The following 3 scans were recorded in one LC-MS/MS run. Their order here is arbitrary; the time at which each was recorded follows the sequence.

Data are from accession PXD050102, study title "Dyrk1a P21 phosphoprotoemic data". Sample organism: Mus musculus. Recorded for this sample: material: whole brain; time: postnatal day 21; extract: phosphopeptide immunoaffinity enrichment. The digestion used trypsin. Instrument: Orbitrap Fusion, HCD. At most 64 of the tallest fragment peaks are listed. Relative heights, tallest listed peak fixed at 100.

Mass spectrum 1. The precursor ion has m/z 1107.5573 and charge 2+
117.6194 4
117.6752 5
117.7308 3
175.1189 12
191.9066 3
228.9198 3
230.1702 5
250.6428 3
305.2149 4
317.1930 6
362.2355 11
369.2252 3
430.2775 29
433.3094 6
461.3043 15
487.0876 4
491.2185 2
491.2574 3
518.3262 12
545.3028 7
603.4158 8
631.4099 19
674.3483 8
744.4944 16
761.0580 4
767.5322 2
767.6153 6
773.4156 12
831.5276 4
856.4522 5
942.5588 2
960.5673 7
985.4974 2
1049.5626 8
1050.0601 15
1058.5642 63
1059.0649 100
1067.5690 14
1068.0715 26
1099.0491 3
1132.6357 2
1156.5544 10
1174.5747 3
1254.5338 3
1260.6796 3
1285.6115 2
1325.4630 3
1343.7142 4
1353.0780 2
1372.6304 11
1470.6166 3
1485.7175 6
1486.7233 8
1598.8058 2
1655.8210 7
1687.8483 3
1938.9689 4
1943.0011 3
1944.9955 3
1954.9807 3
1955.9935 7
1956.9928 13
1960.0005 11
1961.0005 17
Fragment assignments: 175.1189 y1, 317.1930 y3, 430.2775 y4, 545.3028 y5, 674.3483 y6, 773.4156 y7, 1254.5338 y11, 1470.6166 y13, 362.2355 b1, 461.3043 b2, 518.3262 b3, 631.4099 b4, 744.4944 b5, 831.5276 b6, 960.5673 b7, 1260.6796 b10, 856.4522 y8-H3PO4, 985.4974 y9-H3PO4, 1156.5544 y11-H3PO4, 1285.6115 y12-H3PO4, 1372.6304 y13-H3PO4, 1485.7175 y14-H3PO4, 1598.8058 y15-H3PO4, 1655.8210 y16-H3PO4, 942.5588 b7-H2O, 1343.7142 b11-H3PO4, 433.3094 a2, 603.4158 a4, 1058.5642 prec-H3PO4^2+, 1099.0491 prec-NH3^2+, 305.2149 whole tag, 1059.0649 prec-H3PO4^2+ M+1, 1486.7233 y14-H3PO4 M+1
Proposed peptide: [TMTpro]-GVGIISEGNET[Phospho]VEDIAAR, probability 0.99
Retention time: 105.2 min

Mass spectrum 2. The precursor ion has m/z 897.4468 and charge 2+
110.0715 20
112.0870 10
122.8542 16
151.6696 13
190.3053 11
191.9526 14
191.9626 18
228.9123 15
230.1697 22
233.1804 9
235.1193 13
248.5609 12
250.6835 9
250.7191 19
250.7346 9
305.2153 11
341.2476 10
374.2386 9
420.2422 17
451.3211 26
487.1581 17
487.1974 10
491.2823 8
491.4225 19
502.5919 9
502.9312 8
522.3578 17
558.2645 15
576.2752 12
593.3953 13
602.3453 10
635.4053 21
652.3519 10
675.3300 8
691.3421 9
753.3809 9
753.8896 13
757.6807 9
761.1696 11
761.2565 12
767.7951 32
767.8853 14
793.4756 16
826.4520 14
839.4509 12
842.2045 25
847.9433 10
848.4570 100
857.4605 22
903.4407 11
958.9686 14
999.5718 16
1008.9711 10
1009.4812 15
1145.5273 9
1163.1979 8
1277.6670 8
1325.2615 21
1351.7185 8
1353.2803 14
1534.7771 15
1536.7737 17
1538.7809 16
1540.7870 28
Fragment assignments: 451.3211 y1, 522.3578 y2, 593.3953 y3, 793.4756 y5, 420.2422 b1, 491.2823 b2, 675.3300 b4-H3PO4, 903.4407 b6-H3PO4, 848.4570 prec-H3PO4^2+, 305.2153 whole tag
Proposed peptide: [TMTpro]-DAS[Phospho]DVEAEAAK[TMTpro], probability 0.99
Retention time: 66.1 min

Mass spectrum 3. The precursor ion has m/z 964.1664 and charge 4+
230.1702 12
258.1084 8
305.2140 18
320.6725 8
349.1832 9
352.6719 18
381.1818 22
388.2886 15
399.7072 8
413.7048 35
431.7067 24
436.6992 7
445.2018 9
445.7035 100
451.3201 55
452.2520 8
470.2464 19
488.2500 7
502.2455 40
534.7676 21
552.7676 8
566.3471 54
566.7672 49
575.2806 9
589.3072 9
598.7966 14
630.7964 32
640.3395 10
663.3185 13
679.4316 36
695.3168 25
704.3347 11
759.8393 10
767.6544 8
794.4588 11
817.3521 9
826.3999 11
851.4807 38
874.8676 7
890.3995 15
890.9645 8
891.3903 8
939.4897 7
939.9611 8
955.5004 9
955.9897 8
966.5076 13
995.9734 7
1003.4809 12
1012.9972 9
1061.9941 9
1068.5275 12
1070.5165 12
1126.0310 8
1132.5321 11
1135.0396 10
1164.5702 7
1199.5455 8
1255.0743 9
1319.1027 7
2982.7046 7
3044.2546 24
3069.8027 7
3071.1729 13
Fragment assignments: 451.3201 y1, 566.3471 y2, 679.4316 y3, 794.4588 y4, 851.4807 y5, 966.5076 y6, 452.2520 b1, 589.3072 b2, 704.3347 b3, 352.6719 b3^2+, 381.1818 b4^2+, 890.3995 b5, 445.7035 b5^2+, 1003.4809 b6, 502.2455 b6^2+, 1132.5321 b7, 566.7672 b7^2+, 630.7964 b8^2+, 695.3168 b9^2+, 759.8393 b10^2+, 817.3521 b11^2+, 874.8676 b12^2+, 1164.5702 y8-H3PO4, 939.9611 y11-H3PO4^2+, 1061.9941 y13-H3PO4^2+, 640.3395 b3-CH4SO, 826.3999 b5-CH4SO, 436.6992 b5-H2O^2+, 939.4897 b6-CH4SO, 1068.5275 b7-CH4SO, 258.1084 internal EQ, 305.2140 whole tag
Proposed peptide: [TMTpro]-M[Oxidation]HDGELEQEEDDEK[TMTpro]S[Phospho]DS[Phospho]EDGDLDK[TMTpro], probability 0.99
Retention time: 65.6 min